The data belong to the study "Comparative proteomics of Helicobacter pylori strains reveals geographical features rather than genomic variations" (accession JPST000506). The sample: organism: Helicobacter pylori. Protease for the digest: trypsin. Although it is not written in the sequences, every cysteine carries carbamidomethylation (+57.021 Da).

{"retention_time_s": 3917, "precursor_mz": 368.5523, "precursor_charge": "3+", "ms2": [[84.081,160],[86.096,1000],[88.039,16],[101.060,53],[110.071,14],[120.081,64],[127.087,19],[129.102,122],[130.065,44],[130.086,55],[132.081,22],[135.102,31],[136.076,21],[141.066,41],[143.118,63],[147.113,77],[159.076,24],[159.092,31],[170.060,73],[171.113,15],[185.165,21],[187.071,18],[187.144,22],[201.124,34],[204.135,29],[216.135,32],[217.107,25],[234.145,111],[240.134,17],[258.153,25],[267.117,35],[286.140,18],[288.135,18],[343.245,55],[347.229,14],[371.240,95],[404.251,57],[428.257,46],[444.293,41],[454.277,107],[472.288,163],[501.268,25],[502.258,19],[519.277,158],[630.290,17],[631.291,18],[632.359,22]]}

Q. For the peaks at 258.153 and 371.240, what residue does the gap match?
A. Observed difference: 113.087. Matching residue: leucine or isoleucine (L/I). Residue mass: 113.084.

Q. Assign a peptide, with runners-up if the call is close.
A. {"RTITIN[+0.9840]GLSK": "99%"}

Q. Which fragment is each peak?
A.
| m/z | ion |
|---|---|
| 147.113 | y1 |
| 234.145 | y2 |
| 347.229 | y3 |
| 404.251 | y4 |
| 519.277 | y5 |
| 632.359 | y6 |
| 258.153 | b2 |
| 371.240 | b3 |
| 472.288 | b4 |
| 129.102 | y1-H2O |
| 130.086 | y1-NH3 |
| 216.135 | y2-H2O |
| 501.268 | y5-H2O |
| 454.277 | b4-H2O |
| 343.245 | a3 |
| 444.293 | a4 |
| 143.118 | internal GL-CO |
| 171.113 | internal GL |
| 201.124 | internal LS |
| 286.140 | internal IN[+0.9840]G |
| 84.081 | imm. K-NH3 |
| 86.096 | imm. L/I |

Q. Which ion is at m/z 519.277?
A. The peak at m/z 519.277 belongs to y5, i.e. the last 5 residues (NGLSK), charge 1+.

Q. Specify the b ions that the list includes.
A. b2, b3 and b4.

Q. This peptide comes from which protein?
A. Aminotransferase (HPATCC43504_00870, A0AAD1DEH0, Helicobacter pylori), residues 227 to 236 (not unique: other genes encoding it, 33).

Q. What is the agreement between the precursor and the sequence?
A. The calculated m/z equals 368.5522; accordingly, the error equals +0.4 ppm.